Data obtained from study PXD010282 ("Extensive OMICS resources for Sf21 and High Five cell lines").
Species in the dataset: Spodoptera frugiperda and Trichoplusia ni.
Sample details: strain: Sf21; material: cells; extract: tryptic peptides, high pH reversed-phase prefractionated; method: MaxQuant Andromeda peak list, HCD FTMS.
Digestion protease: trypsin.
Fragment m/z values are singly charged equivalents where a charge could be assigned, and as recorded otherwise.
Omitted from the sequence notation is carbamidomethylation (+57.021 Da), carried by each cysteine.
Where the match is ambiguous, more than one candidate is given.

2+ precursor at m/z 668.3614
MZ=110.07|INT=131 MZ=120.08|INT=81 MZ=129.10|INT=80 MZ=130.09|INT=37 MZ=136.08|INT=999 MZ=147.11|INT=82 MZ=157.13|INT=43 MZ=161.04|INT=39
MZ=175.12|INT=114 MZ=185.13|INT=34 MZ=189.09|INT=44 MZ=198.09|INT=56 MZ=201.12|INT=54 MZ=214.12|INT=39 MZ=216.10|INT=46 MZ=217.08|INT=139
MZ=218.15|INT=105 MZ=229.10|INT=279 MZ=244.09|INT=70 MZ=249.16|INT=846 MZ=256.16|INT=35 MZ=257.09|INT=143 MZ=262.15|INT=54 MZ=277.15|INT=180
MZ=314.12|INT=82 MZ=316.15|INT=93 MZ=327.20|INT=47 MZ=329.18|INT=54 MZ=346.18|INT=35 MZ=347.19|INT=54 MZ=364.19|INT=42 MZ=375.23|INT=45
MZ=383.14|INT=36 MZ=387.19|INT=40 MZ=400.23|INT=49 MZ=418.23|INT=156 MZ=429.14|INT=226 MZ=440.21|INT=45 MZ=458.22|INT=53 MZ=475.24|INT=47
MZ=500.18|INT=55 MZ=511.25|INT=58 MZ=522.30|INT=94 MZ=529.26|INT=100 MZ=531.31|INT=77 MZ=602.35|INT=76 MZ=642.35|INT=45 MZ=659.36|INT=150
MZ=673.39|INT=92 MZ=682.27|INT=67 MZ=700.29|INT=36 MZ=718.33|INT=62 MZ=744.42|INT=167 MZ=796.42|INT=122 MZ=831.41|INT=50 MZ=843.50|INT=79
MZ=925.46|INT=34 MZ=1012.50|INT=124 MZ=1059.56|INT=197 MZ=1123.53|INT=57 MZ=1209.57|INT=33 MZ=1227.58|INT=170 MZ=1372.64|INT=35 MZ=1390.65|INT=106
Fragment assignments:
mz,ion
129.10,y1-H2O
130.09,y1-NH3
136.08,Y immonium
147.11,y1
157.13,int AI-CO
185.13,int AI
189.09,int SE-CO
201.12,y2-NH3
214.12,int AAA
217.08,int SE
218.15,y2
249.16,a2
256.16,int AAI
277.15,b2
316.15,int SEV
327.20,int AAAI
329.18,y3-H2O
346.18,b3-H2O
347.19,y3
364.19,b3
387.19,int SEVA
418.23,y4
531.31,y5
602.35,y6
659.36,precursor-H2O 2+
673.39,y7
744.42,y8
843.50,y9
1059.56,y11
Proposed peptides:
1. YISEVAAAIAEAK (prob. 99%)
PTMs: none; Chemical formula: C60H98N14O20; Calculated monoisotopic mass: 1334.7082 Da; Share of listed intensity explained: 59%; Backbone bonds with an ion: 11 of 12; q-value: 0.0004